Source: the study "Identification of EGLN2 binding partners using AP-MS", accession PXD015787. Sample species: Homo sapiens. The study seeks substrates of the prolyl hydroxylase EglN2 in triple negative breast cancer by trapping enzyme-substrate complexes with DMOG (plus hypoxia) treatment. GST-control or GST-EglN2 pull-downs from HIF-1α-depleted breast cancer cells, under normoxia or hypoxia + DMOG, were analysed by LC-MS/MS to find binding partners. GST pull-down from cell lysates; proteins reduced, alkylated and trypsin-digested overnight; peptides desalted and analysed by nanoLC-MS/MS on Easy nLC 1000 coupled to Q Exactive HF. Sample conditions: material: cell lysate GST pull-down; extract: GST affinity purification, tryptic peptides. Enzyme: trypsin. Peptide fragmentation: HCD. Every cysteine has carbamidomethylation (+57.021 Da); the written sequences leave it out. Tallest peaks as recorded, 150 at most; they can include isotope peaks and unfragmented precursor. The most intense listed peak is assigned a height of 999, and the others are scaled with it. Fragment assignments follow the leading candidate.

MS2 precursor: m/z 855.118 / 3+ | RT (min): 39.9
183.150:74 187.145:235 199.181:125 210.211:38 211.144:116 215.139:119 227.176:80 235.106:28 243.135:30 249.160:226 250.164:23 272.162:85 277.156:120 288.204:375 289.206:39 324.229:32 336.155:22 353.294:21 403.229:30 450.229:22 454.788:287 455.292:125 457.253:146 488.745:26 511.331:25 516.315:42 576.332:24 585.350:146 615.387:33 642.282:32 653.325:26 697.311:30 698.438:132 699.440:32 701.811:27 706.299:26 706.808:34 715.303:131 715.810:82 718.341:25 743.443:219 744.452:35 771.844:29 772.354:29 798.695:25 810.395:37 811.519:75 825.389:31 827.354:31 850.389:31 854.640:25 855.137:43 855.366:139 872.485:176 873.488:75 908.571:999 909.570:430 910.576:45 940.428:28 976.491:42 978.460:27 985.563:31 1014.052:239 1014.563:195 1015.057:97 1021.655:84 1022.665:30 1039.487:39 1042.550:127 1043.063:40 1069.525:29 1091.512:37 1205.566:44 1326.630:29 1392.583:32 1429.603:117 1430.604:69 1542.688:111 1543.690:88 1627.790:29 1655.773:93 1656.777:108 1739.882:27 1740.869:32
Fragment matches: y4 at 457.253 | y5 at 585.350 | y6 at 698.438 | y7 at 811.519 | y8 at 908.571 | y8²⁺ at 454.788 | y9 at 1021.655 | y9²⁺ at 511.331 | b7 at 825.389 | b8 at 940.428 | b9 at 1039.487 | b12 at 1429.603 | b12²⁺ at 715.303 | b13 at 1542.688 | b13²⁺ at 771.844 | b14 at 1655.773 | b11-NH3²⁺ at 642.282 | b12-H2O²⁺ at 706.299 | a3 at 336.155 | a14 at 1627.790 | internal-LP-CO at 183.150 | internal-LL-CO at 199.181 | internal-LP at 211.144 | internal-EL-CO at 215.139 | internal-LL at 227.176 | internal-EL at 243.135 | internal-LLP at 324.229 | y8²⁺ iso1 at 455.292 | y6 iso1 at 699.440 | b12²⁺ iso1 at 715.810 | y8 iso1 at 909.570 | y8 iso2 at 910.576 | y9 iso1 at 1022.665 | b12 iso1 at 1430.604 | b13 iso1 at 1543.690 | b14 iso1 at 1656.777
Top candidate: TN[Deamidated]FFGTRDVCTELLPLIKPQGR
Match confidence: probable, 85%
Runners-up: none
Mods: deamidation on N2
Formula: C114H183N31O34S
Theoretical neutral mass: 2562.3264 Da
Share of listed intensity explained: 55%
Protein match: Carbonyl reductase [NADPH] 1 (CBR1, P16152)
Position in protein: 113-134
Taxon: Homo sapiens
Precursor neutral mass: 2562.332 Da